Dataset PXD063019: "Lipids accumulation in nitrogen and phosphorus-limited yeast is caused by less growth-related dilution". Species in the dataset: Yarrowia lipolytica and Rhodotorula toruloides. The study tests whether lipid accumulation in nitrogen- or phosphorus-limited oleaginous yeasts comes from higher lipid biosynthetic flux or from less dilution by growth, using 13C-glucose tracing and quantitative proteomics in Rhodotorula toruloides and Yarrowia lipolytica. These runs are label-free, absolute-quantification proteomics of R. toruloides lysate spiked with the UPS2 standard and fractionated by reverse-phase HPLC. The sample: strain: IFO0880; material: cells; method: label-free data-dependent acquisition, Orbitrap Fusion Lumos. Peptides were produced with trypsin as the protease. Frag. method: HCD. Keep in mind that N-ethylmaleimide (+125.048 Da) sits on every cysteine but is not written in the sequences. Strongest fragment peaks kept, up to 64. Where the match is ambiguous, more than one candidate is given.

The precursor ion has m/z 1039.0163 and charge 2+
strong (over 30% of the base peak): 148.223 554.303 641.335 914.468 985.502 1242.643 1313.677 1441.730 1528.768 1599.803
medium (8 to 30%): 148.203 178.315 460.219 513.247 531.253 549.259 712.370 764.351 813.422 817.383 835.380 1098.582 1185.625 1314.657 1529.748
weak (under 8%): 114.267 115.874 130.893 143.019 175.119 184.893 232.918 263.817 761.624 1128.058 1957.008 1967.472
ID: TFSAAASQAGSIATTASPGGPAR (prob. 99%)
Monoisotopic mass: 2076.0236 Da
Mass error: -2.7 ppm
Cleavages seen: 14 of 22
Protein match: Conserved oligomeric Golgi complex subunit 1 (FGENESH: predicted gene_7.288, A0A0K3CHF3)
Location: 78-100
Residues the ladder does not order: T1-A5, P18-A22
Peak assignments:
175.119 y1+
460.219 b5-H2O+
531.253 b6-H2O+
549.259 b6+
554.303 y6+
641.335 y7+
712.370 y8+
764.351 b8+
813.422 y9+
817.383 b9-H2O+
835.380 b9+
914.468 y10+
985.502 y11+
1098.582 y12+
1185.625 y13+
1242.643 y14+
1313.677 y15+
1441.730 y16+
1528.768 y17+
1599.803 y18+